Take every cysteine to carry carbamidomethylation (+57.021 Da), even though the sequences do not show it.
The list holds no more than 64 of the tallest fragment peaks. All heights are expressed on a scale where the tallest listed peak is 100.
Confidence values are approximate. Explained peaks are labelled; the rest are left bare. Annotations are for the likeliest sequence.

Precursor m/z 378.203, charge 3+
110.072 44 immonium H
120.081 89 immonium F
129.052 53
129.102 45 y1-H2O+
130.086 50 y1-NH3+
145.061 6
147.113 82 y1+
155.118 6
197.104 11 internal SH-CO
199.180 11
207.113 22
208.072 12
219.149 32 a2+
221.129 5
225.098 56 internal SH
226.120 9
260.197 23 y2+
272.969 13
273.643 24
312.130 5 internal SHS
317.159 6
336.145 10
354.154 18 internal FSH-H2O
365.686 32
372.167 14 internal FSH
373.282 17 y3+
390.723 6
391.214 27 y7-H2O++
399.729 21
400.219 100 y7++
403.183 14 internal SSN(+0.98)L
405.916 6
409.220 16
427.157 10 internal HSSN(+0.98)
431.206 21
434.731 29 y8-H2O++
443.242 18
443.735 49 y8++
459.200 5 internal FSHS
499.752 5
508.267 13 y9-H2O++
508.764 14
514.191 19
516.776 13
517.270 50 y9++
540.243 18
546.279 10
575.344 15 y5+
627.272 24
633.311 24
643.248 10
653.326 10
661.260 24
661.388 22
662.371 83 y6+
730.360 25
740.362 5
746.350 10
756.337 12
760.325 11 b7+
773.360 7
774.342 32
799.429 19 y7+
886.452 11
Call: VFSHSSN(+0.98)LIK
Match confidence: high
Modified residues: deamidation on N7 | Molecular formula: C51H81N13O16 | Share of listed intensity explained: 61% | Cleavages seen: 8 of 9 | Protein: Zinc finger protein with KRAB and SCAN domains 4 (ZKSCAN4, Q969J2) | Species: Homo sapiens | Measured neutral mass: 1131.587 Da | Order taken from the database: S6-N7

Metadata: Source species: Homo sapiens. The digest was prepared with trypsin. Acquired with HCD fragmentation.